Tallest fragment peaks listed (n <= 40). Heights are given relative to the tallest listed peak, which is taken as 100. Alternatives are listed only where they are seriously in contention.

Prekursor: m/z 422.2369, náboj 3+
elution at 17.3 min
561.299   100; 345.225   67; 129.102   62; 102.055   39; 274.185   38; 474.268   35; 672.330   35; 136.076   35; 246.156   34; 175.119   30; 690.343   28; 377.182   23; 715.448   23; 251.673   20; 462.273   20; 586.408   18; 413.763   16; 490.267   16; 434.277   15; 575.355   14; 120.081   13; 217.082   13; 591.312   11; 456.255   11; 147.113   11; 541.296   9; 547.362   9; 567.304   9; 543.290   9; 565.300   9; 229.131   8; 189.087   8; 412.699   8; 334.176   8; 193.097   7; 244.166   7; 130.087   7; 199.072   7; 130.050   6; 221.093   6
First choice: IKGYIESEVAR (almost certain)
Mods: none; Chemical formula: C56H93N15O18; Precursor mass error: +5.2 ppm; Intensity explained: 65%; Protein: Transcription termination/antitermination protein NusG (nusG, F0RA35); Protein positions: 22-32; Protein's organism: Cellulophaga lytica; Order not shown by the fragments: I1-Y4
Assigned peaks: y1 = 175.119; y2 = 246.156; y3 = 345.225; y4 = 474.268; y5 = 561.299; y6 = 690.343; b4 = 462.273; b5 = 575.355; y2-NH3 = 229.131; y4-H2O = 456.255; y5-H2O = 543.290; y6-H2O = 672.330; y10-H2O²⁺ = 567.304; a4 = 434.277; a5 = 547.362; internal ES-CO = 189.087; internal GY-CO = 193.097; internal ES-H2O = 199.072; internal ES = 217.082; internal GY = 221.093; internal GYI = 334.176; imm. E = 102.055; imm. Y = 136.076

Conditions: Species listed for the study: Cellulophaga lytica and Pseudosulfitobacter pseudonitzschiae. Conditions of this sample: material: cells from agar colonies; medium: RMAR agar (1.2% agar). Digestion enzyme: trypsin. The peptide ions were fragmented by HCD; the mass spectrometer was Orbitrap Exploris 480.